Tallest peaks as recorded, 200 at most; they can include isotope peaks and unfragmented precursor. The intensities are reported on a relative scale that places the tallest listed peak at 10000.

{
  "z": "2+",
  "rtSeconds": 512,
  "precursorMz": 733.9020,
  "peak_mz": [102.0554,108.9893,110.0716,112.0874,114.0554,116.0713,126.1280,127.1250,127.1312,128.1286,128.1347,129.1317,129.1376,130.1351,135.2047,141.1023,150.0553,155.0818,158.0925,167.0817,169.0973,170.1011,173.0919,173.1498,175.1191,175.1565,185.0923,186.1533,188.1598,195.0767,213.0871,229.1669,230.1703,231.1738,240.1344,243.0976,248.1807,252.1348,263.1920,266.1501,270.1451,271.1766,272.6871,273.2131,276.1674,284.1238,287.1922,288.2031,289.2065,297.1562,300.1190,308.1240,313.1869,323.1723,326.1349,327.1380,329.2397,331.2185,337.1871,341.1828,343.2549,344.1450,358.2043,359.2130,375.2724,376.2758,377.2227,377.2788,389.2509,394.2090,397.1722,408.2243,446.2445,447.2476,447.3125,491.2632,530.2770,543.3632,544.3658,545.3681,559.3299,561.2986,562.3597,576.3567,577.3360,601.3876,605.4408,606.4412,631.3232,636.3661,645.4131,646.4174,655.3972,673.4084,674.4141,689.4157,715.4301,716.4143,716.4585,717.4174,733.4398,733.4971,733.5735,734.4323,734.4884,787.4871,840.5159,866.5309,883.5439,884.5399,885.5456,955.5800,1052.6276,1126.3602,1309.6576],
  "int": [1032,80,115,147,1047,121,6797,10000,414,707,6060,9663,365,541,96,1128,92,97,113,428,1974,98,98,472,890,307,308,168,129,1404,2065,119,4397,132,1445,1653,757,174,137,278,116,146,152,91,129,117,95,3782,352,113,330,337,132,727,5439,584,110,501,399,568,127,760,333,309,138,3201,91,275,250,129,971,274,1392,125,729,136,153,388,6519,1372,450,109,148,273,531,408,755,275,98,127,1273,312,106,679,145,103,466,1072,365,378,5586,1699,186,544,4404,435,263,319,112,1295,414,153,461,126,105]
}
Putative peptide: (+42.01)-AETAPAPAATPAK(+229.16)
Certainty: very strong
Runners-up: none in contention
Calculated monoisotopic mass: 1465.7979 Da | Share of listed intensity explained: 66% | Bond coverage: 11 of 12 | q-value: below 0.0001 | Precursor neutral mass: 1465.789 Da
Fragment annotation:
  127.1250 tag reporter
  129.1317 tag reporter
  126.1280 tag reporter
  544.3658 y3
  128.1347 tag reporter
  326.1349 b3-H2O
  230.1703 whole tag
  376.2758 y1
  169.0973 internal AP
  243.0976 b2
  240.1344 internal APA
  545.3681 y3 iso1
  884.5399 y7
  645.4131 y4
  141.1023 internal AP-CO
  114.0554 b1
  102.0554 immonium E
  397.1722 b4-H2O
  344.1450 b3
  447.3125 y2
  128.1286 tag reporter
  327.1380 b3-H2O iso1
  341.1828 internal TAPA
  130.1351 tag reporter
  1052.6276 y9
  787.4871 y6
  885.5456 y7 iso1
  127.1312 tag reporter
  337.1871 internal APAP
  129.1376 tag reporter
  866.5309 y7-H2O
  646.4174 y4 iso1
  266.1501 internal PAP
  377.2788 y1 iso1
  408.2243 internal PAPAA
  252.1348 internal TAP-H2O
  955.5800 y8
  231.1738 whole tag iso1
  270.1451 internal TAP
  170.1011 internal AP iso1
  173.0919 internal TA
  155.0818 internal TA-H2O

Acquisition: Sample origin: Danio rerio. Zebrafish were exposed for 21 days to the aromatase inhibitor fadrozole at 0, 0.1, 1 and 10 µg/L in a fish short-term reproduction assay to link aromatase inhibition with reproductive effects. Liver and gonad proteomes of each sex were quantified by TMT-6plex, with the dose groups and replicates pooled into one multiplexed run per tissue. Experimental condition: material: testis; time: 21 days exposure. Enzyme: trypsin. Spectra were acquired on Q Exactive.